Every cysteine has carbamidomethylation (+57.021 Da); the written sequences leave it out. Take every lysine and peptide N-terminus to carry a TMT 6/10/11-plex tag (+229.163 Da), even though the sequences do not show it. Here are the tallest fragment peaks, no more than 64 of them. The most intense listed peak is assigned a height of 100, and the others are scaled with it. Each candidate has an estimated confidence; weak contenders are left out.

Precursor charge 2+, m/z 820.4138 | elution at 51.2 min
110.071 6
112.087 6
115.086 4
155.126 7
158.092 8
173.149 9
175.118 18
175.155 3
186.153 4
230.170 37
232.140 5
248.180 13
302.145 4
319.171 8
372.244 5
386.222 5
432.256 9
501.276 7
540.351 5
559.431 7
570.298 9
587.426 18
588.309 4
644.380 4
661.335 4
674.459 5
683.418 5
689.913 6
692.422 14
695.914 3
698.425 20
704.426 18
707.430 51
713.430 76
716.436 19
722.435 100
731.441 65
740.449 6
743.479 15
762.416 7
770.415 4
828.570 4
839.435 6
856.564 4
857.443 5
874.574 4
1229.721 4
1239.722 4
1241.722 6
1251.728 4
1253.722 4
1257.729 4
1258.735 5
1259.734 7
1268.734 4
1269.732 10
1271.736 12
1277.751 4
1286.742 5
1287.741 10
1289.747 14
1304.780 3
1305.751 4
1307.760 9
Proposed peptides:
* KSS(ph)ISS(ph)ISGR [85%]
* KSS(ph)IS(ph)SISGR [10%]
Molecular formula: C57[13C]8H118N16[15N]2O26P2 | Mass error: -1.1 ppm | Share of listed intensity explained: 21% | Backbone bonds with an ion: 6 of 9 | Protein match: Pleckstrin homology-like domain family B member 2 (PHLDB2, Q86SQ0)
Peaks accounted for under the best match:
175.12: y1
232.14: y2
319.17: y3
432.26: y4
587.43: b1
674.46: b2
661.34: b7++
158.09: y1-NH3
302.15: y3-NH3
501.28: y5-H3PO4
588.31: y6-H3PO4
743.48: b3-H3PO4
856.56: b4-H3PO4
559.43: a1
112.09: imm R-NH3
230.17: cleaved tag

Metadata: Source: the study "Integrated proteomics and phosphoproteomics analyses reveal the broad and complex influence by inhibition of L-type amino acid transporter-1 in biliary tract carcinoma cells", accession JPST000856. The specimen is from Homo sapiens. Proteolytic enzyme: trypsin. Analysis was carried out on Q Exactive.